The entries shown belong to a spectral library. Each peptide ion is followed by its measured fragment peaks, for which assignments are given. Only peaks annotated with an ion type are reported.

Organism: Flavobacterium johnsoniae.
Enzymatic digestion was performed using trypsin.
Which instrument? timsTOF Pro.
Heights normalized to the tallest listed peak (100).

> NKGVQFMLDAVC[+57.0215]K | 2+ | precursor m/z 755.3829
#1 283.140|24 b3-NH3
#2 307.139|90 y2
#3 477.252|100 y4
#4 592.285|73 y5
#5 674.361|38 b6
#6 689.834|26 y12-NH3²⁺
#7 705.359|26 y6
#8 805.396|33 b7
#9 918.496|27 b8
#10 983.461|43 y8
#11 1111.525|43 y9
Chance of being right: 99%